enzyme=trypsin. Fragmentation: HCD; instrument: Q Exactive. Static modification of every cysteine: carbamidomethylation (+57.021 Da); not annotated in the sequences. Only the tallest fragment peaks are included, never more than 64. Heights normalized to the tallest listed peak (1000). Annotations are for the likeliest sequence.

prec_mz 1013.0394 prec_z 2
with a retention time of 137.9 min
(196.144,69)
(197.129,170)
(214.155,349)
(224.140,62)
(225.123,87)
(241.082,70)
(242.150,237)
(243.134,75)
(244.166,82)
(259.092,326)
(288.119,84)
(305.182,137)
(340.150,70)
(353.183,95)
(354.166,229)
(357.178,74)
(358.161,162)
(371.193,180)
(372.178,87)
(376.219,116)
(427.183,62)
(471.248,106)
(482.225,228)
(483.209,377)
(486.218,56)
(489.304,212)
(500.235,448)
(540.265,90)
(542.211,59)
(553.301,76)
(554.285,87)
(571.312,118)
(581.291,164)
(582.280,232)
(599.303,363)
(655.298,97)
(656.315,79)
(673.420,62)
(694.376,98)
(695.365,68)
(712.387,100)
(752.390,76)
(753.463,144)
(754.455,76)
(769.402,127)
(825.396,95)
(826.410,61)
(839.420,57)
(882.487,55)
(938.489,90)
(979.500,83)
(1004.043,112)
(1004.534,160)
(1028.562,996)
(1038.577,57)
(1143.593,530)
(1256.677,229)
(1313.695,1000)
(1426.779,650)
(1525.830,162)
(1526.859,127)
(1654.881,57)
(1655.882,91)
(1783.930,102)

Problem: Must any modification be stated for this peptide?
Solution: No, none.

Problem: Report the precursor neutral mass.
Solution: Neutral mass: 2024.064 Da; formula: (m/z − 1.00728) × 2.

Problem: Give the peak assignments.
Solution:
305.182 → y(3)
376.219 → y(4)
489.304 → y(5)
673.420 → y(7)
1028.562 → y(10)
1143.593 → y(11)
1256.677 → y(12)
1313.695 → y(13)
1426.779 → y(14)
1654.881 → y(16)
1783.930 → y(17)
242.150 → b(2)
371.193 → b(3)
500.235 → b(4)
599.303 → b(5)
712.387 → b(6)
769.402 → b(7)
882.487 → b(8)
224.140 → b(2)-H2O
225.123 → b(2)-NH3
353.183 → b(3)-H2O
354.166 → b(3)-NH3
482.225 → b(4)-H2O
483.209 → b(4)-NH3
581.291 → b(5)-H2O
582.280 → b(5)-NH3
694.376 → b(6)-H2O
695.365 → b(6)-NH3
752.390 → b(7)-NH3
979.500 → b(9)-H2O
214.155 → a(2)
571.312 → a(5)
1004.043 → p-H2O 2+
1004.534 → p-NH3 2+
241.082 → EE-H2O internal
243.134 → IE internal
259.092 → EE internal
340.150 → EEV-H2O internal
358.161 → EEV internal
372.178 → IEE internal
427.183 → PEEA internal
471.248 → IEEV internal
540.265 → PEEAI internal
1655.882 → y(16) M+1

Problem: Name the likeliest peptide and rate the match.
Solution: QIEEVLGLDPEEAILASAK, high

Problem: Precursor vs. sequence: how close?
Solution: The theoretical m/z is 1013.0412, which gives an error of -1.7 ppm.